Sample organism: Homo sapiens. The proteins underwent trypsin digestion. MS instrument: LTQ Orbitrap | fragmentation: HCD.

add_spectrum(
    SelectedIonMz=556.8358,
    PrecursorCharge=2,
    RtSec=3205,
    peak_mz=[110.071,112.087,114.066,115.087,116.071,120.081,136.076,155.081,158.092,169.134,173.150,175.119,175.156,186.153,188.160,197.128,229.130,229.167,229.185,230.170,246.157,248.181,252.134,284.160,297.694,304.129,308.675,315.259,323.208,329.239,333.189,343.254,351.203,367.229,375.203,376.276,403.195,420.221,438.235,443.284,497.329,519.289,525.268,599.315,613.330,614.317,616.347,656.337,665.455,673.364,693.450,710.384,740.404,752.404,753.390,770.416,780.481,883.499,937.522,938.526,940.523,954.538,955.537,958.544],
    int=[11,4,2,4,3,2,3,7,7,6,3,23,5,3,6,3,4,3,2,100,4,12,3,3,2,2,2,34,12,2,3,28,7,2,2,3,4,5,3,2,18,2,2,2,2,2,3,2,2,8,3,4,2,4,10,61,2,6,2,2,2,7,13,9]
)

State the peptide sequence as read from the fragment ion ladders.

The precursor ion (m/z 556.8358, charge 2+) has a neutral mass of 1111.657 Da.

Start at 19.018 (water plus a proton) and follow the y series from the C-terminus:
y1 175.119: +156.101 = R
y2 246.157: +71.038 = A
y3 333.189: +87.032 = S
y4 420.221: +87.032 = S
y5 519.289: +99.068 = V
y6 616.347: +97.058 = P
y7 673.364: +57.017 = G
y8 770.416: +97.052 = P
Intact peptide (MH+) less the final y ion: 342.25 = L/I with the terminal +229.16

The b ions, taken from the N-terminus, build up from a proton (1.007):
b1 343.254: +342.247 = L/I with the terminal +229.16
b3 497.329: +154.075 = possibly G + P
b5 693.450: +196.121 = possibly P + V
b6 780.481: +87.031 = S
Final b -> MH+ less water: 314.17 = a stretch that the mass alone does not identify

Spectrum assigned to (+229.16)-LPGPVSSAR (calc. 1111.655 Da). These steps cannot tell L from I.

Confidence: firm, 99%
Peak assignments:
y1	175.12
y2	246.16
y3	333.19
y4	420.22
y5	519.29
y6	616.35
y6(2+)	308.68
y7	673.36
y8	770.42
b1	343.25
b3	497.33
b5	693.45
b6	780.48
y1-17	158.09
y2-17	229.13
y4-17	403.20
y6-17	599.32
y7-17	656.34
y8-18	752.40
y8-17	753.39
a1	315.26
a5	665.46
int PG	155.08
int PV-28	169.13
int PV	197.13
int PGP	252.13
int PVS	284.16
int PGPV	351.20
int PGPVS	438.24
int PGPVSS	525.27
immonium R-17	112.09
whole tag	230.17